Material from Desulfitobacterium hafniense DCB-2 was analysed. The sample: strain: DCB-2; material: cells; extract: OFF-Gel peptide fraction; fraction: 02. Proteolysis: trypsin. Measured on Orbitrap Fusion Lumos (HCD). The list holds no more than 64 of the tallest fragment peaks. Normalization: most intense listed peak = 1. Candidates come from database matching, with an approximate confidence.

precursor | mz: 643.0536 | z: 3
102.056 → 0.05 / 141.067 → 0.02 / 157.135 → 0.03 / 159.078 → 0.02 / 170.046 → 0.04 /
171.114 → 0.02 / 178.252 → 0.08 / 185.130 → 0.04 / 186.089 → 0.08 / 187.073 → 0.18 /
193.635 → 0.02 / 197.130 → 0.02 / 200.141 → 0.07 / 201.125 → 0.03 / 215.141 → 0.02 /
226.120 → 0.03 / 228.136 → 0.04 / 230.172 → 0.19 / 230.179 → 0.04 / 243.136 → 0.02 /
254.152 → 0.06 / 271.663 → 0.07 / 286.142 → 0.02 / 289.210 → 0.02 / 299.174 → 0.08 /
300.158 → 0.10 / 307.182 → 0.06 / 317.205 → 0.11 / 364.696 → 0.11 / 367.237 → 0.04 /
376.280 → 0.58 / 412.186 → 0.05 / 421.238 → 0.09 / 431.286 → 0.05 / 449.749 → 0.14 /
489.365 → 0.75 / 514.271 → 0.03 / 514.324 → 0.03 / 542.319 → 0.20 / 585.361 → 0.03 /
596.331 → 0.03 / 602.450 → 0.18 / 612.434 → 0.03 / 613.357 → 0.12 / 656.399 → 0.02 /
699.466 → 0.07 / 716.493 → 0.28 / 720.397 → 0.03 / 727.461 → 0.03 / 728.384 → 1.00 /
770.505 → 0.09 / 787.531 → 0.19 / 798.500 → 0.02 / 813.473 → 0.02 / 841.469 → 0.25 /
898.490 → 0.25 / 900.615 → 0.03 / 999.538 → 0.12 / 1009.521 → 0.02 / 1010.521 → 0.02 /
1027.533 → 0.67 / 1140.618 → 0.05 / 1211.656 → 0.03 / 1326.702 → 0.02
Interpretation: [TMT6plex]-SPQADLGELANLIK[TMT6plex]
Estimated confidence: 99%
Not ruled out: none close
Modified residues: a TMT 6/10/11-plex tag on the N-terminus and a TMT 6/10/11-plex tag on K14
Precursor mass error: +10.3 ppm
Bonds covered: 12 of 13
Source protein: UPF0210 protein Dhaf_1127 (Dhaf_1127, B8FZW3)
Taxon: Desulfitobacterium hafniense
Measured neutral mass: 1926.139 Da
Annotation:
mz,ion
376.280,y1
489.365,y2
602.450,y3
716.493,y4
787.531,y5
900.615,y6
317.205,b1
542.319,b3
613.357,b4
728.384,b5
841.469,b6
898.490,b7
1027.533,b8
1140.618,b9
1211.656,b10
699.466,y4-NH3
770.505,y5-NH3
596.331,b4-NH3
1009.521,b8-H2O
289.210,a1
514.324,a3
585.361,a4
813.473,a6
999.538,a8
157.135,int(LA-CO)
159.078,int(AD-CO)
171.114,int(LG)
185.130,int(LA)
186.089,int(AN)
187.073,int(AD)
200.141,int(NL-CO)
215.141,int(EL-CO)
226.120,int(PQ)
228.136,int(NL)
243.136,int(EL)
286.142,int(DLG)
299.174,int(LAN)
300.158,int(ADL)
412.186,int(PQAD)
102.056,E immonium
230.172,cleaved tag
1010.521,b8-H2O isotope